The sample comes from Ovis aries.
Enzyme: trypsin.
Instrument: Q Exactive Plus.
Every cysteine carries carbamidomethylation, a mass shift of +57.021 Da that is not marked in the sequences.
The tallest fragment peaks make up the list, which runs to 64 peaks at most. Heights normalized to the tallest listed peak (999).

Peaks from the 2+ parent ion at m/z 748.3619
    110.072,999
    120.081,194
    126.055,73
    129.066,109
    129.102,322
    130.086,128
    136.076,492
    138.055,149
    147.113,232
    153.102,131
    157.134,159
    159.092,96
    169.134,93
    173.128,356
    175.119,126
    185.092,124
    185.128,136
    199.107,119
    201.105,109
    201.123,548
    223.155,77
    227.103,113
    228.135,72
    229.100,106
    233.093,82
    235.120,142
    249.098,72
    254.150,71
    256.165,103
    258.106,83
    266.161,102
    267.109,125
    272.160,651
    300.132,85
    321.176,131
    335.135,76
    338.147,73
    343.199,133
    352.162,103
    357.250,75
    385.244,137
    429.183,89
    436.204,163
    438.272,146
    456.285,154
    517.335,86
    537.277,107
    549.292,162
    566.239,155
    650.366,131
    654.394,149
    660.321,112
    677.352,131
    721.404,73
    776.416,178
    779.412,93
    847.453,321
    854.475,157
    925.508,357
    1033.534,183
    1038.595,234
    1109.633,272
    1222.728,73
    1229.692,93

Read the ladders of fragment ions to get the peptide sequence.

Taking the precursor at m/z 748.3619 with its charge of 2+, we get a neutral mass of 1494.709 Da.

y-ion ladder, read starting at the C-terminus, from H2O plus a proton (19.018):
y1 147.113: +128.095 = K
y3 321.176: +174.063 = a mass that would fit S + S
y4 436.204: +115.028 = D
y5 549.292: +113.088 = L/I
y6 677.352: +128.060 = Q
y7 776.416: +99.064 = V
y8 847.453: +71.037 = A
y9 1033.534: +186.081 = W
Step from the last y ion to MH+: 462.18 = a gap, left open

That gives [gap 462.18]WAVQLD[gap 174.063]K; these steps do not settle the rest. I and L are not distinguished.

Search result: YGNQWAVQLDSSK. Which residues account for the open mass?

YGNQ accounts for the 462.18 gap (calc. 462.186).
SS accounts for the 174.063 gap (calc. 174.064).
Calculated mass 1494.710 Da; observed 1494.709 Da.

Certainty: high
Annotation: 129.102 is y(1)-H2O | 130.086 is y(1)-NH3 | 136.076 is imm Y | 147.113 is y(1) | 159.092 is imm W | 300.132 is internal-GNQ | 321.176 is y(3) | 335.135 is b(3) | 436.204 is y(4) | 549.292 is y(5) | 660.321 is y(6)-NH3 | 677.352 is y(6) | 776.416 is y(7) | 847.453 is y(8) | 1033.534 is y(9)
Probable second peptide in the scan: SLALAIAAEHKLEK, charge 2, m/z 747.44; its peaks: 201.123 is b(2) | 272.160 is b(3) | 385.244 is b(4) | 456.285 is b(5) | 517.335 is y(4) | 654.394 is y(5) | 854.475 is y(7) | 925.508 is y(8) | 1038.595 is y(9) | 1109.633 is y(10)